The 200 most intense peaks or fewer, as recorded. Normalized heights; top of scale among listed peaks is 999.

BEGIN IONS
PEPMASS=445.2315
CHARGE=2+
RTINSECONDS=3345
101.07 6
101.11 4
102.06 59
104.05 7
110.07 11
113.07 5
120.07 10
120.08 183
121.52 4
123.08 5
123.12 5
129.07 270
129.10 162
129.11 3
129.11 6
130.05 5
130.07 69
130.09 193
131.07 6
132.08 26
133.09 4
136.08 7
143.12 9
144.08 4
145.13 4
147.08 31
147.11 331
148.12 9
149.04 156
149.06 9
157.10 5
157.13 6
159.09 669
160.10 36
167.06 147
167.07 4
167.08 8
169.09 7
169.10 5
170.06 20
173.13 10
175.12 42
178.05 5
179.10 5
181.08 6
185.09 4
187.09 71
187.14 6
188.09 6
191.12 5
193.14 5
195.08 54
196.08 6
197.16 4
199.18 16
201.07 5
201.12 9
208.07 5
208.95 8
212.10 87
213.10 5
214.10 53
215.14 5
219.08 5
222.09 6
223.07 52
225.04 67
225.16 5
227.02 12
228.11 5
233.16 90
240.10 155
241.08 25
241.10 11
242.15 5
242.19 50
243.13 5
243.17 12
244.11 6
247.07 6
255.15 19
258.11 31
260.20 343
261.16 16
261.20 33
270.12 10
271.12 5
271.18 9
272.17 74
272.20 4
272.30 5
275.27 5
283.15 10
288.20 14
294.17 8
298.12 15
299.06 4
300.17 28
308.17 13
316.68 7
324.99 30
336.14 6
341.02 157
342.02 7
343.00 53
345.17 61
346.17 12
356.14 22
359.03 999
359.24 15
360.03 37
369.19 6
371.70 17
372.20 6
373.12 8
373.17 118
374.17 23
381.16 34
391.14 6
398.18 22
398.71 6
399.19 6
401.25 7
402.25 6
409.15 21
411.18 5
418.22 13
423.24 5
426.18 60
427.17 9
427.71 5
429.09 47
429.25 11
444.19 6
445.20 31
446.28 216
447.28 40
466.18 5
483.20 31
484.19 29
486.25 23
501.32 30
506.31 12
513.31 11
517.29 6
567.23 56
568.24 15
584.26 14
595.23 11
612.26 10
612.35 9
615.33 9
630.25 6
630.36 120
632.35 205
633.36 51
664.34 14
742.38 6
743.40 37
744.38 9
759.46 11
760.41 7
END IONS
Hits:
1. EQMAAALR: 50%
2. QEMVNLR: 40%
Observed mass: 888.448 Da
Matched peaks, assuming the first: 101.07: imm(Q), 102.06: a1, 104.05: imm(M), 129.11: imm(R), 175.12: y1, 240.10: b2-H2O, 241.08: b2-NH3, 241.10: b2-H2O iso1, 258.11: b2, 271.18: y2-NH3, 288.20: y2, 308.17: y6-NH3^2, 316.68: y6^2, 359.24: y3, 501.32: y5, 615.33: y6-NH3, 632.35: y6, 633.36: y6 iso1, 760.41: y7

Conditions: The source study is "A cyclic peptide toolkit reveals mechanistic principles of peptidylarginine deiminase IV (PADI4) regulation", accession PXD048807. The sample comes from Mus musculus. Conditions of this sample: strain: E14 mouse embryonic stem cells; material: cell lysate; genotype: stable expression of human PADI4; extract: cyclic peptide pull-down. Protein digestion was performed with trypsin. Tandem mass spectra were obtained on Q Exactive by means of HCD fragmentation.